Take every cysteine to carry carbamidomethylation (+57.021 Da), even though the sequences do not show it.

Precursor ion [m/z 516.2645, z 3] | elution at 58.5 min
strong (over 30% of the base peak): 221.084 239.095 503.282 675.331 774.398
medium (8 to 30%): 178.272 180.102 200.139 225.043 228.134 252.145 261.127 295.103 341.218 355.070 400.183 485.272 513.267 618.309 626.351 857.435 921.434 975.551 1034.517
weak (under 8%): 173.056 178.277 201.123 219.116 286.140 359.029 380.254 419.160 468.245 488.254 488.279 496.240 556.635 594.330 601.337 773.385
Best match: GDINILM(+15.99)VGDPSTAK 99%
Modifications: oxidation on M7; Molecular formula: C65H111N17O24S; Theoretical neutral mass: 1545.7709 Da; Intensity explained: 60%; From protein: DNA replication licensing factor MCM3 (MCM3, P24279); Protein positions: 401-415; Species: Saccharomyces cerevisiae
Fragment assignments: {"b2": 173.06, "y2-H2O": 200.14, "y2-NH3": 201.12, "internal IN": 228.13, "y5 2+": 252.15, "internal LM(+15.99)": 261.13, "b3": 286.14, "internal INI": 341.22, "b4": 400.18, "internal M(+15.99)VGD": 419.16, "y5-H2O": 485.27, "internal NILM(+15.99)": 488.25, "b5-NH3": 496.24, "y5": 503.28, "b5": 513.27, "y6": 618.31, "b6": 626.35, "y7": 675.33, "b7": 773.39, "y8": 774.40, "y9-CH4SO": 857.44, "y9": 921.43, "y10": 1034.52}

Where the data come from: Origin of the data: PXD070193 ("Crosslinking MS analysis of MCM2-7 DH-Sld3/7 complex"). Species: Saccharomyces cerevisiae. Peptides were generated by digestion with trypsin. The instrument was Orbitrap Fusion Lumos.